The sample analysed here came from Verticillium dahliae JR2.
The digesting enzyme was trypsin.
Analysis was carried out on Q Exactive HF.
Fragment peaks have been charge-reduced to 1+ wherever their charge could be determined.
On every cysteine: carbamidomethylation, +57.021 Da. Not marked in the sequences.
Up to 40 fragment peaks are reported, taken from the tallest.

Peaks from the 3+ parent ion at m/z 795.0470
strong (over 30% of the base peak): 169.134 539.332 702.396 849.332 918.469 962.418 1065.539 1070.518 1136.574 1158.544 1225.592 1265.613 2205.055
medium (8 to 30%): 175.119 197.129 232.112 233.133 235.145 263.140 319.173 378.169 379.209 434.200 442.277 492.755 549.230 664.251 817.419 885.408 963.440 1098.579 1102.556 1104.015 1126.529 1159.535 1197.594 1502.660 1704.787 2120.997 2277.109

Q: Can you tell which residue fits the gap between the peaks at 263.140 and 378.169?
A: The spacing of 115.029 matches aspartate (D), whose residue mass is 115.027.

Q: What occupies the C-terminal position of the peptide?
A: Arginine (R)

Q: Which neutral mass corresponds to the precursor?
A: A neutral mass of 2382.119 Da follows from (m/z − 1.00728) × 3.

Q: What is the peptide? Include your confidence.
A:
1) VYDLQQQHGGVPVLGQDDDSGR (0.99)

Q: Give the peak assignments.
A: y1 175.119, a2 235.145, b2 263.140, y3 319.173, b3 378.169, y4 434.200, y5 549.230, y6 664.251, y8 849.332, y9 962.418, b10 1126.529, y11 1158.544, b11 1225.592, y20 2120.997

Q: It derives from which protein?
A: PSP proline-rich domain-containing protein (BJF96_g6242, A0AA44WGS5), residues 509 to 530; the same sequence is also encoded elsewhere (other genes: 1).